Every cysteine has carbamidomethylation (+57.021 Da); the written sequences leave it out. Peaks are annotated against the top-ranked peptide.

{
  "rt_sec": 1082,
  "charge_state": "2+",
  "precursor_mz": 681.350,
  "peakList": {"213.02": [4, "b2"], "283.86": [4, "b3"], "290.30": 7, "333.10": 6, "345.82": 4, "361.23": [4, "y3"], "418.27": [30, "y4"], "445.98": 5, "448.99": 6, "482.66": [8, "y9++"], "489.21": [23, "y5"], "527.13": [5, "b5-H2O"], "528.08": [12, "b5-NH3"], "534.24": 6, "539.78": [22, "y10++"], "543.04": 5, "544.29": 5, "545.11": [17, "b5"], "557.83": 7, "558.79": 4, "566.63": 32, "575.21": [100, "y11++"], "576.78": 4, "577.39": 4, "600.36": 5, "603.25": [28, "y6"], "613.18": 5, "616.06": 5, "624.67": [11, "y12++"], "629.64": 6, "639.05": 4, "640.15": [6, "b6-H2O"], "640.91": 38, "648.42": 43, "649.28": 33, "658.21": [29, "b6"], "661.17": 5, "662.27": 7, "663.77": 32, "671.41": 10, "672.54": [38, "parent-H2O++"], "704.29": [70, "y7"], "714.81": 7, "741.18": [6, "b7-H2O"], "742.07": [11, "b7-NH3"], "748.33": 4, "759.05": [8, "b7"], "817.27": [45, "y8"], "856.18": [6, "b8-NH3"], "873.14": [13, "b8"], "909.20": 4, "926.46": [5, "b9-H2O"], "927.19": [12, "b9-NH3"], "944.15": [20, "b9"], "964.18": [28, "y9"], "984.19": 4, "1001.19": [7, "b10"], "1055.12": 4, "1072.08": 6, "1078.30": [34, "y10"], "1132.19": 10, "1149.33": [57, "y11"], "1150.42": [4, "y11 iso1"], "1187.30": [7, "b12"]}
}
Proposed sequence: LVANM(ox)ITNAGADR (almost certain)
PTMs: oxidation on M5
Formula: C55H96N18O20S
Share of listed intensity explained: 68%
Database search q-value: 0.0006
Protein: Ribose-phosphate pyrophosphokinase (prs, A0A2T5IPA8)
Precursor neutral mass: 1360.685 Da
Order not fixed by the main ion series: A11-D12

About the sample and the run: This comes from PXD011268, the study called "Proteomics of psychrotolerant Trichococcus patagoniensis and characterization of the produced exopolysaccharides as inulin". Source species: Trichococcus patagoniensis. The sample: strain: DSM 18806T; material: cells; treatment: growth at 0 °C; extract: French press lysate, in-gel tryptic digest; fraction: gel slice c. Cleavage enzyme: trypsin. The instrument was LTQ Orbitrap, and the fragmentation method was CID. Fragments were measured at unit resolution, so match them within 0.5 m/z.